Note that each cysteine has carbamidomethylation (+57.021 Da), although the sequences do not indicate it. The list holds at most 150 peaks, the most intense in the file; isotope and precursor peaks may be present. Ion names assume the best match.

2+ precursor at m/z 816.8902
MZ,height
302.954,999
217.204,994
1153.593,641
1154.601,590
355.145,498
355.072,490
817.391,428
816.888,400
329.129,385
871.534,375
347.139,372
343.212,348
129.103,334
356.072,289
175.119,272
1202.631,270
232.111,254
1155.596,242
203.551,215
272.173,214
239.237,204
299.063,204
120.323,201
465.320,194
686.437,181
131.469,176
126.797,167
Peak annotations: y1 = 175.119; y2 = 272.173; y3 = 343.212; p(2+) = 816.888; p(2+) isotope = 817.391; y8 = 871.534; y11 = 1202.631
Interpretation: [Gln->pyro-Glu]-QMGMTDDVSTIKAPR, probability 0.90
Formula: C67H113N19O24S2
Theoretical neutral mass: 1631.7647 Da
Error: +0.7 ppm
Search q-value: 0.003
Source protein: Cyclin-dependent kinase 13 (CDK13, Q14004)
Residues: 1030-1044
Organism: Homo sapiens
Observed mass: 1631.766 Da
Stretches of unproven order: Q1-M4, T5-D7, V8-K12

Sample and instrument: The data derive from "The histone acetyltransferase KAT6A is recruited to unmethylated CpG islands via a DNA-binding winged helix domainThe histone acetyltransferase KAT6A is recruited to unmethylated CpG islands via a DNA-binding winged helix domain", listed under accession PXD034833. Sample source (organism): Homo sapiens. Affinity purification–mass spectrometry to identify interaction partners of the histone acetyltransferase KAT6A. FLAG-HA-tagged wild-type KAT6A, a winged helix WH1 KQ-AA DNA-binding mutant and a FLAG-HA-GFP control were stably expressed in HEK293 cells and immunoprecipitated, in biological triplicates. Sample details: strain: HEK293; material: cells; extract: FLAG immunoprecipitation. Digested with trypsin. The spectra come from Q Exactive HF, and fragmentation was by HCD.